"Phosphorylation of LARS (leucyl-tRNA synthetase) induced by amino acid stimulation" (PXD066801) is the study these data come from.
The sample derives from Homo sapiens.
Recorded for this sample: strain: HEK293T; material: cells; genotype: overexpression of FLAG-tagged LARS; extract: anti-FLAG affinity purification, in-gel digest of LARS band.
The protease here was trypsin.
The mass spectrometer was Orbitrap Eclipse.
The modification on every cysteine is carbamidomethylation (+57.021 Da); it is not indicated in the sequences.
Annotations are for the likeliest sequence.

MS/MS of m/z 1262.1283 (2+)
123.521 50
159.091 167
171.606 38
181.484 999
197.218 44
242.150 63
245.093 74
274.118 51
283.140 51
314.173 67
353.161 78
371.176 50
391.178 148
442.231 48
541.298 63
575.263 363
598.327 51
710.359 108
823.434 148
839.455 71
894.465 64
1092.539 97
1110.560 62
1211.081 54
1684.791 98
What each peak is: y2 (391.18) | y4 (575.26) | y15 (1684.79) | b3 (314.17) | b4 (442.23) | b5 (541.30) | b6 (598.33) | b8 (839.46) | internal QPG (283.14) | internal PSW-H2O (353.16) | internal PSW (371.18) | W immonium (159.09)
Peptide: AEIQVGLQPGQGEQLLASEPSWW
Match probability: 0.90
Next best: -
PTMs: none; Elemental formula: C114H171N29O36; Calculated mass: 2522.2442 Da; Error: -0.8 ppm; Matched intensity: 40%; Backbone bonds with an ion: 7 of 22; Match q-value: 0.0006; Organism: Homo sapiens